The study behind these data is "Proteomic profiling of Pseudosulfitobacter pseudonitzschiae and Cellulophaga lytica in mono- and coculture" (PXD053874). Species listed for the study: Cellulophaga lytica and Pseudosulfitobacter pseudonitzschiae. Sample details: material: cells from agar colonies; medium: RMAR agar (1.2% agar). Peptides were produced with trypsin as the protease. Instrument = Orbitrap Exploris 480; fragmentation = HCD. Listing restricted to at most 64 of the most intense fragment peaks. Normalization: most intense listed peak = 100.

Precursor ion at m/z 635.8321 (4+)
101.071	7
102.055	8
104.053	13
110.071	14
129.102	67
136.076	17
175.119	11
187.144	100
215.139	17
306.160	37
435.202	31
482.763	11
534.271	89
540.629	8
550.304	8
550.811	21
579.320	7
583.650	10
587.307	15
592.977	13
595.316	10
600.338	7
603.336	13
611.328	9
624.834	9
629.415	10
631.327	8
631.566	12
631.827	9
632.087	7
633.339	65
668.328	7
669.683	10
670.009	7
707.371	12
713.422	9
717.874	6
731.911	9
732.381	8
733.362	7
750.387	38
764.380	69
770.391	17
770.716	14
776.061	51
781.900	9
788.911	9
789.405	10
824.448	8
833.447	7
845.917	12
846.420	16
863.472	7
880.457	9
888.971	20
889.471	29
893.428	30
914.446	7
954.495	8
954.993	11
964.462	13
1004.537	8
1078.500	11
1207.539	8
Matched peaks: 175.119 y1, 306.160 y2, 435.202 y3, 534.271 y4, 633.339 y5, 764.380 y6, 893.428 y7, 964.462 y8, 1078.500 y9, 1207.539 y10, 668.328 y11²⁺, 845.917 y14²⁺, 914.446 y15²⁺, 733.362 y18³⁺, 776.061 y19³⁺, 215.139 b2, 600.338 b5, 713.422 b6, 482.763 b8²⁺, 603.336 b10²⁺, 731.911 b12²⁺, 824.448 b14²⁺, 888.971 b15²⁺, 592.977 b15³⁺, 954.495 b16²⁺, 669.683 b17³⁺, 789.405 b20³⁺, 833.447 b7-NH3, 880.457 b15-NH3²⁺, 187.144 a2, 631.327 precursor-H2O⁴⁺, 631.566 precursor-NH3⁴⁺, 101.071 immonium Q, 102.055 immonium E, 104.053 immonium M, 110.071 immonium H, 846.420 y14²⁺ iso1, 889.471 b15²⁺ iso1, 954.993 b16²⁺ iso1
Best hit: TIKQELHNLQKENAEMVVEMR [very strong]
Formula: C107H182N32O35S2
Calculated monoisotopic mass: 2539.2887 Da
Precursor mass error: +4.2 ppm
Explained intensity: 70%
Backbone bonds with an ion: 17 of 20
Species: Cellulophaga lytica
Observed mass: 2539.299 Da
Residues the ladder does not order: T1-I2, Q4-E5, L9-Q10